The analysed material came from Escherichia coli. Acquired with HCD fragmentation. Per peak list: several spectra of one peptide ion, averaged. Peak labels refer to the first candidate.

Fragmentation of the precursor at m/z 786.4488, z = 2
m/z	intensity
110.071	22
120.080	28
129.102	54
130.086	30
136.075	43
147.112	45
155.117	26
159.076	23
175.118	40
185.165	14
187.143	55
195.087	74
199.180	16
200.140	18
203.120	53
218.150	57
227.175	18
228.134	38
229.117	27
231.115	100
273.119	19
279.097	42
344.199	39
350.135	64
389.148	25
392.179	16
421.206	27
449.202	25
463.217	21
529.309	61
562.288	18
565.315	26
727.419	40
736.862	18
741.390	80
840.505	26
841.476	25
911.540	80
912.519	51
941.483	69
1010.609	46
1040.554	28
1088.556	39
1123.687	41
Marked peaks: y1 +K (147.112), y7 (727.419), y8 +I (840.505), y9 +A (911.540), y10 +V (1010.609), y11 +L (1123.687), b2 +YD (279.097), b3 +A (350.135), b4 +V (449.202), b5 +L (562.288), y1-H2O (129.102), y1-NH3 (130.086), a4 (421.206), imm(Y) (136.075)
First choice: YDAVLVAIGRVPNGK [0.99]
Formula: C71H118N20O20 | Calculated mass: 1570.8831 Da | From protein: Dihydrolipoyl dehydrogenase (lpdA, P0A9P0) | Location: 264-278 | Organism: Escherichia coli